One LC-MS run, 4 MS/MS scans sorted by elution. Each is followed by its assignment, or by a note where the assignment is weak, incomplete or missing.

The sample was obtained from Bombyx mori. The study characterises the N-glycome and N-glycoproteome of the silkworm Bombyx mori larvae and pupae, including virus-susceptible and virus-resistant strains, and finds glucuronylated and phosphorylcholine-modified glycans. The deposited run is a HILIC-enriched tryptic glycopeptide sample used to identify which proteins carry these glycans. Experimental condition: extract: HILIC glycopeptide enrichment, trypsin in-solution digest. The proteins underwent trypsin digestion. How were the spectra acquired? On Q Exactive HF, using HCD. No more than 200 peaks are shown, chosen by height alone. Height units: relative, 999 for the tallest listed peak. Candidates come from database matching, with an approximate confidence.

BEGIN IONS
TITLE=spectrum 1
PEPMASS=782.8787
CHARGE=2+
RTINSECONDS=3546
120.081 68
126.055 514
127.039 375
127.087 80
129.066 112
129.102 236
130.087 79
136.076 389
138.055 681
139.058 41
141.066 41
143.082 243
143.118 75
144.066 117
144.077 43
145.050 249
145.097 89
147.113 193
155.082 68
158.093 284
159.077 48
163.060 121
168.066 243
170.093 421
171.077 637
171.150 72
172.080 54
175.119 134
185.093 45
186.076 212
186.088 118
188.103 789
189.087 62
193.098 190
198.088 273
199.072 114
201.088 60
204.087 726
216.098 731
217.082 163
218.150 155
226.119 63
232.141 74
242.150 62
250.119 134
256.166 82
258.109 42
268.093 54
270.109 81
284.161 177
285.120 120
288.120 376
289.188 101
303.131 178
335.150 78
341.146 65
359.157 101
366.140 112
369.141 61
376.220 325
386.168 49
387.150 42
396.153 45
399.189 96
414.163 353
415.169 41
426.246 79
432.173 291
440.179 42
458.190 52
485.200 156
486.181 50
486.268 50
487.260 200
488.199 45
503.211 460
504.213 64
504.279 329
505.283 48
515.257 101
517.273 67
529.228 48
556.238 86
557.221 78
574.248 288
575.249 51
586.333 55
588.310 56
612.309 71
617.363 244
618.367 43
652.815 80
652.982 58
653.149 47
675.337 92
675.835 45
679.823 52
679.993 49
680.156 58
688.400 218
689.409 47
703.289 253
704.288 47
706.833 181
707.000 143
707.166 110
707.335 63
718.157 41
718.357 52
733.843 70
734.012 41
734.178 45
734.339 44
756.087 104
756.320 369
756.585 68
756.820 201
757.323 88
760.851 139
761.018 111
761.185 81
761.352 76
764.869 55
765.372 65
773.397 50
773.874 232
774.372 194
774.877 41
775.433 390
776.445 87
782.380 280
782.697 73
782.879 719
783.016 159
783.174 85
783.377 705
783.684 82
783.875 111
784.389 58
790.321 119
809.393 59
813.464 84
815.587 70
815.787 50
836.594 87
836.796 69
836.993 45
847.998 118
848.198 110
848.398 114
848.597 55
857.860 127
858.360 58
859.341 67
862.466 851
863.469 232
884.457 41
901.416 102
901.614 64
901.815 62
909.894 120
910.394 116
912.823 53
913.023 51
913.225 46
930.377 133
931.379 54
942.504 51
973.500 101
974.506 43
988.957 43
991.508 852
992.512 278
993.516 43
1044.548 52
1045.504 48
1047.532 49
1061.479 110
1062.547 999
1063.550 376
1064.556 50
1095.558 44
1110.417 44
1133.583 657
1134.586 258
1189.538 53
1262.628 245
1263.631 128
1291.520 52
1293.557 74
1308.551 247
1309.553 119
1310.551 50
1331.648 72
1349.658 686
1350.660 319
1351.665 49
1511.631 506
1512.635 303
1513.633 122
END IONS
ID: (cam)-SASEAAESSAIQSAAK
Probability correct: 0.35
Alternatives: none found
Assignments:
ion	m/z
y1	147.113
y2	218.150
y3	289.188
y4	376.220
y5	504.279
y6	617.363
y7	688.400
y8	775.433
y9	862.466
y10	991.508
y11	1062.547
y12	1133.583
y13	1262.628
y14	1349.658
y14++	675.337
b2	216.098
b3	303.131
b4	432.173
b5	503.211
b6	574.248
b7	703.289
b8	790.321
b11	1061.479
b12	1189.538
y1-H2O	129.102
y1-NH3	130.087
y5-H2O	486.268
y10-H2O	973.500
y14-H2O	1331.648
b2-H2O	198.088
b3-H2O	285.120
b4-H2O	414.163
b5-H2O	485.200
b6-H2O	556.238
b9-H2O	859.341
b10-H2O	930.377
a2	188.103
precursor-H2O++	773.874
precursor++	782.879
int(AS-H2O)	141.066
int(AA)	143.082
int(AS)	159.077
int(SE-CO)	189.087
int(SE-H2O)	199.072
int(EA)	201.088
int(SE)	217.082
int(IQ)	242.150
int(ASE-H2O)	270.109
int(ASE)	288.120
int(ASEA)	359.157
b4-H2O isotope	415.169
b5 isotope	504.213
y5 isotope	505.283
b6 isotope	575.249
y6 isotope	618.367
y14++ isotope	675.835
y7 isotope	689.409
b7 isotope	704.288
precursor-H2O++ isotope	774.372
precursor-H2O++ 2nd isotope	774.877
precursor++ isotope	783.377
precursor++ 2nd isotope	783.875
y9 isotope	863.469
b10-H2O isotope	931.379
y10-H2O isotope	974.506
y10 isotope	992.512
y10 2nd isotope	993.516
y11 isotope	1063.550
y11 2nd isotope	1064.556
y12 isotope	1134.586
y13 isotope	1263.631
y14 isotope	1350.660
y14 2nd isotope	1351.665

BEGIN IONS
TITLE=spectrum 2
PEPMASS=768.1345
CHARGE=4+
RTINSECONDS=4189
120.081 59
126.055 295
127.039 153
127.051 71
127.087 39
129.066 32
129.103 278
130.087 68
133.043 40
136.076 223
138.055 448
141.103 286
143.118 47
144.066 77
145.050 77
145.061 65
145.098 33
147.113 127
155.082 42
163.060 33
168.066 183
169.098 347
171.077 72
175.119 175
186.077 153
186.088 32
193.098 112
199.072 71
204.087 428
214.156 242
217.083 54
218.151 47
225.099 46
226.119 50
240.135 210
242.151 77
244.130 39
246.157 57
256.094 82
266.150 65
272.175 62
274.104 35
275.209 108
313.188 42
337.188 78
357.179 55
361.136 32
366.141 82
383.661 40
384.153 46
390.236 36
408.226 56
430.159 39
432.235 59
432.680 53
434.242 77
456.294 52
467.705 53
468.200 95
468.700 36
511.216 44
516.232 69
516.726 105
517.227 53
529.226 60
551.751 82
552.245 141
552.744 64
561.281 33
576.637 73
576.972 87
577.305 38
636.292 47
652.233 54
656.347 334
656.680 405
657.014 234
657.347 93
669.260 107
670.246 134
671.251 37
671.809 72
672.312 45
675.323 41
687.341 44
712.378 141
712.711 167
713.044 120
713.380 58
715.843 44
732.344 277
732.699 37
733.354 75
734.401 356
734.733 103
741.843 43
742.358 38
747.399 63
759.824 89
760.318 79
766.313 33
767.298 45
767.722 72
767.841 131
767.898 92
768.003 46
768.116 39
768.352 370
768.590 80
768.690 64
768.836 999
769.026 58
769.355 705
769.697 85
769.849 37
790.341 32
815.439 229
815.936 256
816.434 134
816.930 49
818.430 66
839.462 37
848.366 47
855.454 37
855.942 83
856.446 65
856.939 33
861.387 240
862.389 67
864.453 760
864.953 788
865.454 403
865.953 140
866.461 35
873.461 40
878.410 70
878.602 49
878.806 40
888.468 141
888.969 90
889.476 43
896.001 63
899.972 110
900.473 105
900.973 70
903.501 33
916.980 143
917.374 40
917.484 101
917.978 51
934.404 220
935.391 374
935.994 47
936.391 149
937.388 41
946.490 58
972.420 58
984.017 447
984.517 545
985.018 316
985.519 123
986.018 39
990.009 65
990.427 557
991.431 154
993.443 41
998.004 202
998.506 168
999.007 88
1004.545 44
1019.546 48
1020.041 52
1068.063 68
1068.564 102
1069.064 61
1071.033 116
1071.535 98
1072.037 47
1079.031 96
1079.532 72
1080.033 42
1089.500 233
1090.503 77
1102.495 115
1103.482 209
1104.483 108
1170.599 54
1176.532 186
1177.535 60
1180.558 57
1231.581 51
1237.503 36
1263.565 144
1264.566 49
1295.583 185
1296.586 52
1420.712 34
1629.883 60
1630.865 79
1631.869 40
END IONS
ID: SN(deam)NHSEPPAPAPAAPPLSNNTTANNTIDKK
Probability correct: 0.45
Alternatives: SNN(deam)HSEPPAPAPAAPPLSNNTTANNTIDKK - 0.40
Assignments under the best match:
ion	m/z
y1	147.113
y2	275.209
y3	390.236
y8	903.501
y9	1004.545
y13	1420.712
y15	1630.865
y15++	815.936
y16++	864.453
y16+++	576.637
y17++	899.972
y19++	984.017
y19+++	656.347
y20++	1019.546
y21++	1068.063
y21+++	712.378
b6	670.246
b7++	384.153
b8++	432.680
b9	935.391
b9++	468.200
b10++	516.726
b11	1103.482
b11++	552.245
b13++	636.292
b14++	671.809
y1-H2O	129.103
y1-NH3	130.087
y7-NH3	815.439
y16-H2O++	855.454
y16-NH3++	855.942
b6-H2O	652.233
b9-H2O	917.374
int(APA)	240.135
int(PPA)	266.150
int(PAPA)	337.188
int(PAPAA)	408.226
int(PPAPA)	434.242
b9++ isotope	468.700
b10++ isotope	517.227
b11++ isotope	552.744
y16+++ isotope	576.972
y16+++ 2nd isotope	577.305
y19+++ isotope	656.680
y19+++ 2nd isotope	657.014
y19+++ 3rd isotope	657.347
b6 isotope	671.251
b14++ isotope	672.312
y21+++ isotope	712.711
y21+++ 2nd isotope	713.044
y21+++ 3rd isotope	713.380
y15++ isotope	816.434
y15++ 2nd isotope	816.930
y16-NH3++ isotope	856.446
y16++ isotope	864.953
y16++ 2nd isotope	865.454
y16++ 3rd isotope	865.953
y17++ isotope	900.473
y17++ 2nd isotope	900.973
b9 isotope	936.391
b9 2nd isotope	937.388
y19++ isotope	984.517
y19++ 2nd isotope	985.018
y19++ 3rd isotope	985.519
y20++ isotope	1020.041
y21++ isotope	1068.564
y21++ 2nd isotope	1069.064
b11 isotope	1104.483
y15 isotope	1631.869

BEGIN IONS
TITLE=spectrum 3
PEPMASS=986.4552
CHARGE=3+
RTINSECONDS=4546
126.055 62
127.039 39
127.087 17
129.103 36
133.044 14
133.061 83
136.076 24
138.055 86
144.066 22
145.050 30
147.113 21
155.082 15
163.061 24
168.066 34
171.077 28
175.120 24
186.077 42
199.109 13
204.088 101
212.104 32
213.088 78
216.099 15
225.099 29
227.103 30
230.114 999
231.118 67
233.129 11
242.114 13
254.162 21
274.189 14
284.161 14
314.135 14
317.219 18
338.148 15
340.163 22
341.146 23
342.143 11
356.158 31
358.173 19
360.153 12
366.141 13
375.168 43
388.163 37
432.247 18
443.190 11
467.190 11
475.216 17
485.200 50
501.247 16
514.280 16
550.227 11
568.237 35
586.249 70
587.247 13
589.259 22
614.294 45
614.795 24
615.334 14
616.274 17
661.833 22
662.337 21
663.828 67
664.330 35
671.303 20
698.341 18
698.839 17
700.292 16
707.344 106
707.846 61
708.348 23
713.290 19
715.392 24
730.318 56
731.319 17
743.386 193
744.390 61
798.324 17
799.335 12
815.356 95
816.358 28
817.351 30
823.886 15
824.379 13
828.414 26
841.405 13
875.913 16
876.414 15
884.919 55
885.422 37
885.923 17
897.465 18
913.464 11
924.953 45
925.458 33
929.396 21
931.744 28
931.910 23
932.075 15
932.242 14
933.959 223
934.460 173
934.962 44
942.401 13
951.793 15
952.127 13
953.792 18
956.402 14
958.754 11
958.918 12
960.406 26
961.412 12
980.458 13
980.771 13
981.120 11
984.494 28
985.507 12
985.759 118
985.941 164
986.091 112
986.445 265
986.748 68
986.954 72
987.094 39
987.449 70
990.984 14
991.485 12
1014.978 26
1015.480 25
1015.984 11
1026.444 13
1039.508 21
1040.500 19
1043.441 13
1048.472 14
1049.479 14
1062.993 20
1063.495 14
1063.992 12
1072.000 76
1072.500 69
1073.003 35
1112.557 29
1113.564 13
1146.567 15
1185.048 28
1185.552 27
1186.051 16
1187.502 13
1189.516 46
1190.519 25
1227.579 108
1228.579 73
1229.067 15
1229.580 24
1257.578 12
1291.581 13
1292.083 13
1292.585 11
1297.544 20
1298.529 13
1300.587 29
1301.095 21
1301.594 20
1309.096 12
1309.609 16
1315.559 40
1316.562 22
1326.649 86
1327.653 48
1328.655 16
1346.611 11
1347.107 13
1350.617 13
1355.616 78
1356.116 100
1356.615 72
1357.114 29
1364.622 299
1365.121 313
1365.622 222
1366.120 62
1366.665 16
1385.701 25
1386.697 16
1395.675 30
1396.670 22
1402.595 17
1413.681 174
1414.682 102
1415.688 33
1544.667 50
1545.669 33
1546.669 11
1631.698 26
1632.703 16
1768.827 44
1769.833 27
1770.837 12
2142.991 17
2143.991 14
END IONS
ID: RPPYTQPGSQDVSPGGGSPYNPESGSQPN
Probability correct: 0.99
Alternatives: none found
Calculated mass: 2956.3224 Da
Bond coverage: 17 of 28
Assignments:
ion	m/z
y1	133.061
y2	230.114
y3	358.173
y6	589.259
y8	815.356
y9	929.396
y11	1189.516
y16	1544.667
y17	1631.698
b2	254.162
b4	514.280
b6	743.386
b8	897.465
b9	984.494
b10	1112.557
b11	1227.579
b11++	614.294
b12	1326.649
b12++	663.828
b13	1413.681
b13++	707.344
b17++	841.405
b18	1768.827
b18++	884.919
b20++	1014.978
b21	2142.991
b21++	1072.000
b23++	1185.048
b26++	1300.587
b27++	1364.622
y2-H2O	212.104
y2-NH3	213.088
y3-H2O	340.163
y3-NH3	341.146
y5-NH3	485.200
y7-H2O	700.292
y8-NH3	798.324
y13-H2O	1315.559
b13-H2O	1395.675
b13-H2O++	698.341
b18-H2O++	875.913
b21-H2O++	1062.993
b26-H2O++	1291.581
b27-H2O++	1355.616
a6	715.392
precursor-NH3+++	980.771
int(PG-CO)	127.087
int(PG)	155.082
int(PE-CO)	199.109
int(SQ)	216.099
int(PE)	227.103
int(PGS)	242.114
int(VSP)	284.161
int(PES)	314.135
int(PGGGS)	356.158
int(SGSQ)	360.153
int(PYN)	375.168
int(PESGSQ)	586.249
imm Y	136.076
y2 isotope	231.118
int(PESGSQ) isotope	587.247
b11++ isotope	614.795
b12++ isotope	664.330
b13-H2O++ isotope	698.839
b13++ isotope	707.846
b13++ 2nd isotope	708.348
b6 isotope	744.390
y8-NH3 isotope	799.335
y8 isotope	816.358
b18-H2O++ isotope	876.414
b18++ isotope	885.422
b18++ 2nd isotope	885.923
b20++ isotope	1015.480
b20++ 2nd isotope	1015.984
b21-H2O++ isotope	1063.495
b21-H2O++ 2nd isotope	1063.992
b21++ isotope	1072.500
b21++ 2nd isotope	1073.003
b10 isotope	1113.564
b23++ isotope	1185.552
b23++ 2nd isotope	1186.051
y11 isotope	1190.519
b11 isotope	1228.579
b11 2nd isotope	1229.580
b26-H2O++ isotope	1292.083
b26-H2O++ 2nd isotope	1292.585
b26++ isotope	1301.095
b26++ 2nd isotope	1301.594
y13-H2O isotope	1316.562
b12 isotope	1327.653
b12 2nd isotope	1328.655
b27-H2O++ isotope	1356.116
b27-H2O++ 2nd isotope	1356.615
b27-H2O++ 3rd isotope	1357.114
b27++ isotope	1365.121
b27++ 2nd isotope	1365.622
b27++ 3rd isotope	1366.120
b13-H2O isotope	1396.670
b13 isotope	1414.682
b13 2nd isotope	1415.688
y16 isotope	1545.669
y16 2nd isotope	1546.669
y17 isotope	1632.703
b18 isotope	1769.833
b18 2nd isotope	1770.837
b21 isotope	2143.991

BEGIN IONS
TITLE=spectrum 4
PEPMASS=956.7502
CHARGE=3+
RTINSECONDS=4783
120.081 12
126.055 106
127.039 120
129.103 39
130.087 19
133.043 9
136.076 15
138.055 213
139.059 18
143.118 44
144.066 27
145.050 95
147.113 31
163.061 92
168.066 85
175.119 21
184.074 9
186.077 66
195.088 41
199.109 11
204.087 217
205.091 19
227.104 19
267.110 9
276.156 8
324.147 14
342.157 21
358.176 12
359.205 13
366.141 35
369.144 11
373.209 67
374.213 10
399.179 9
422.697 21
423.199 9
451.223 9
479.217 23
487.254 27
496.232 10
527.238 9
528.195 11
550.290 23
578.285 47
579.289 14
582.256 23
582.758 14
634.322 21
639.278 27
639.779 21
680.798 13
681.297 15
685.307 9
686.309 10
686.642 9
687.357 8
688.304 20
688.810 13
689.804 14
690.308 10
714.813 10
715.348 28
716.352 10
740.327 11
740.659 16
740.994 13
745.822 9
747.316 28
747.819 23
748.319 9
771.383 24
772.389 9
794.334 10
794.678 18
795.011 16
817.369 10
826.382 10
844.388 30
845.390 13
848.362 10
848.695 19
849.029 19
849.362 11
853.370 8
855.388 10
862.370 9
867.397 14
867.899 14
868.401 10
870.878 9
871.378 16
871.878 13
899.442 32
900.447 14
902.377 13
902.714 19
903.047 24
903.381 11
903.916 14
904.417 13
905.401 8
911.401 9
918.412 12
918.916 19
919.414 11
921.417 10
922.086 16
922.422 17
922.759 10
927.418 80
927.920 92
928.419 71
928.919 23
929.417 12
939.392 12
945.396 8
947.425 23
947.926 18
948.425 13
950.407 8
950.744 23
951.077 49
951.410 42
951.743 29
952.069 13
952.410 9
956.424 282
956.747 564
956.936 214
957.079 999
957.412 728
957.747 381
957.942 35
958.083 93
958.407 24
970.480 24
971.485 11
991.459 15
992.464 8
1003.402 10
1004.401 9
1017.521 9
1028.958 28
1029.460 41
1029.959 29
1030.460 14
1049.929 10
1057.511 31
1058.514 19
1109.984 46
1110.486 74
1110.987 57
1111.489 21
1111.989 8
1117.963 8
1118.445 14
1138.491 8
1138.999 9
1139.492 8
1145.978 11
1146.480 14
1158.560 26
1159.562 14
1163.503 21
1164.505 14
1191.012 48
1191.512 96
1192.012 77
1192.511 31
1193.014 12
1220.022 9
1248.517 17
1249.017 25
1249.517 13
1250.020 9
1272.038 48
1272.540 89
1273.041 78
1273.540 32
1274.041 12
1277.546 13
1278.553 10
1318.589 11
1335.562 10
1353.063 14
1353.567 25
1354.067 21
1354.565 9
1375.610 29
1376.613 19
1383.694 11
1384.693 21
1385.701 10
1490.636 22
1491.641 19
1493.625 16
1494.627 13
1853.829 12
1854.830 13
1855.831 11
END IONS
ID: HGFHVHEFGDNTN(deam)GC(cam)TSAGAHFNPEK
Probability correct: 0.99
Alternatives: none found
Calculated mass: 2867.2106 Da
Bond coverage: 22 of 25
Assignments:
ion	m/z
y1	147.113
y2	276.156
y3	373.209
y4	487.254
y5	634.322
y6	771.383
y8	899.442
y9	970.480
y10	1057.511
y11	1158.560
y12	1318.589
y13	1375.610
y13++	688.304
y14	1490.636
y14++	745.822
y16++	853.370
y18++	939.392
y21++	1145.978
b2	195.088
b3	342.157
b4	479.217
b5	578.285
b6	715.348
b6++	358.176
b7	844.388
b7++	422.697
b8	991.459
b8++	496.232
b10	1163.503
b10++	582.256
b11	1277.546
b11++	639.278
b12++	689.804
b13	1493.625
b13++	747.316
b21++	1117.963
b23++	1248.517
y1-H2O	129.103
y1-NH3	130.087
y17-NH3++	902.377
b3-H2O	324.147
b7-H2O	826.382
b12-H2O++	680.798
b25-NH3++	1353.063
a4	451.223
a5	550.290
precursor-H2O+++	950.744
precursor-NH3+++	951.077
precursor+++	956.747
int(HFN)	399.179
imm F	120.081
imm C(cam)	133.043
y3 isotope	374.213
b7++ isotope	423.199
b5 isotope	579.289
b10++ isotope	582.758
b11++ isotope	639.779
b12-H2O++ isotope	681.297
y13++ isotope	688.810
b12++ isotope	690.308
b6 isotope	716.352
b13++ isotope	747.819
b13++ 2nd isotope	748.319
y6 isotope	772.389
b7 isotope	845.390
y8 isotope	900.447
precursor-NH3+++ isotope	951.410
precursor-NH3+++ 2nd isotope	951.743
precursor+++ isotope	957.079
precursor+++ 2nd isotope	957.412
precursor+++ 3rd isotope	957.747
y9 isotope	971.485
b8 isotope	992.464
y10 isotope	1058.514
y21++ isotope	1146.480
y11 isotope	1159.562
b10 isotope	1164.505
b23++ isotope	1249.017
b23++ 2nd isotope	1249.517
b23++ 3rd isotope	1250.020
b11 isotope	1278.553
b25-NH3++ isotope	1353.567
b25-NH3++ 2nd isotope	1354.067
b25-NH3++ 3rd isotope	1354.565
y13 isotope	1376.613
y14 isotope	1491.641
b13 isotope	1494.627